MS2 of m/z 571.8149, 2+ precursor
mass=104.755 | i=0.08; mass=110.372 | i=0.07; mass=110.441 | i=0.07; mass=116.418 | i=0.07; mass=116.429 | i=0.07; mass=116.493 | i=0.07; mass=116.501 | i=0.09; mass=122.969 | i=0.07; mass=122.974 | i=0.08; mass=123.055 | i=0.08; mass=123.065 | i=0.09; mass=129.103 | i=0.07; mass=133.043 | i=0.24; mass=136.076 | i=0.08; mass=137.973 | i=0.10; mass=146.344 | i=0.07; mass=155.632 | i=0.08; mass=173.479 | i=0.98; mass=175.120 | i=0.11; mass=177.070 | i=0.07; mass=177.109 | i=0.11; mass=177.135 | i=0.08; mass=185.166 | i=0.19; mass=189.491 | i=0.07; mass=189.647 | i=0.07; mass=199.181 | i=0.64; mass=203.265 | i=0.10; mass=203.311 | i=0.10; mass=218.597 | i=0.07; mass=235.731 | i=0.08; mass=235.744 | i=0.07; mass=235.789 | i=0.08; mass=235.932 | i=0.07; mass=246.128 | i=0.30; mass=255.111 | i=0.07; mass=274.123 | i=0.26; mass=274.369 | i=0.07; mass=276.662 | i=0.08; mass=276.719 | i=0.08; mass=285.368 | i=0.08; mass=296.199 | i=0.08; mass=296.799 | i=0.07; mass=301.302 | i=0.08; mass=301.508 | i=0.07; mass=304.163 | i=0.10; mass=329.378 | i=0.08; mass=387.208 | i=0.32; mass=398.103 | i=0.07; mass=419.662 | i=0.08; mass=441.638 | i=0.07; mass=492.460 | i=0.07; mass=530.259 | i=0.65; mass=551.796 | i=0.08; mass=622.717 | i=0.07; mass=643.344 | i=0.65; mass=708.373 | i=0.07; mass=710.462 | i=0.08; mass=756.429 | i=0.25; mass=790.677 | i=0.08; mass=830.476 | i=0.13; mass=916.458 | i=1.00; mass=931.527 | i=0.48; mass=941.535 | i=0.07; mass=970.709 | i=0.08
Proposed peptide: LIC(cam)ILPEER
Assignment confidence: 99%
Mods: carbamidomethylation on C3
Elemental formula: C50H87N13O15S
Theoretical neutral mass: 1141.6165 Da
Share of listed intensity explained: 39%
Source protein: Hydrogenase expression/formation protein HypE (hypE, Q72F88)
Residues: 272-280
Fragment matches: [(175.120, "y1"), (304.163, "y2"), (530.259, "y4"), (643.344, "y5"), (756.429, "y6"), (916.458, "y7"), (387.208, "b3"), (199.181, "a2"), (133.043, "imm C(cam)")]

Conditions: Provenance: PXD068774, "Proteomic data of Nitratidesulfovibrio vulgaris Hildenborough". Sampled organism(s): Nitratidesulfovibrio vulgaris str. Hildenborough. Sample conditions: strain: Hildenborough DSM 644; material: whole cell pellet; treatment: no sulfamethoxazole; dose: 0 µM; medium: hydrogen, acetate, sulfate; time: day 31, late stationary phase; extract: tryptic digest of crude extract. Cleaved with trypsin. Instrument used: Orbitrap Fusion. Fragmentation used: HCD.